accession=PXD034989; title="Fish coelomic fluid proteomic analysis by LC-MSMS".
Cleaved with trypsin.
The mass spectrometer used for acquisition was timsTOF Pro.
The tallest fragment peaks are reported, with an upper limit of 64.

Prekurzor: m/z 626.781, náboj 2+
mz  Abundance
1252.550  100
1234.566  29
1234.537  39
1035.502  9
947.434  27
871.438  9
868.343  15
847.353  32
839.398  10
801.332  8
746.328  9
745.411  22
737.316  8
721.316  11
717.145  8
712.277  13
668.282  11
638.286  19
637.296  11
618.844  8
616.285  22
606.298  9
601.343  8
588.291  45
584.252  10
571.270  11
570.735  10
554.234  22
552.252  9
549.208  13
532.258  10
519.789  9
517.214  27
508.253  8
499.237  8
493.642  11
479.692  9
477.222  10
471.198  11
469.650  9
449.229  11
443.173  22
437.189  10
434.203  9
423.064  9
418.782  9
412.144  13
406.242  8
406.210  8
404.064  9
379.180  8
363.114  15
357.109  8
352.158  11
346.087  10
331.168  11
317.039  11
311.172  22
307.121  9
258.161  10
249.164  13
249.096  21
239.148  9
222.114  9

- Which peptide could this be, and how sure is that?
  1) (-17.03)-QHGPNVC(+57.02)AMQK [99%]

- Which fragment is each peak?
  249.096 b2+ | 406.210 y3+ | 517.214 b5+ | 571.270 y10++ | 588.291 a6+ | 616.285 b6+ | 847.353 b8+ | 947.434 y8+ | 1252.550 p+

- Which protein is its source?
  Transforming growth factor-beta-induced protein ig-h3 (tgfbi, A0A8K9WX74, Oncorhynchus mykiss), residues 37 to 47 (shared; other genes: 5).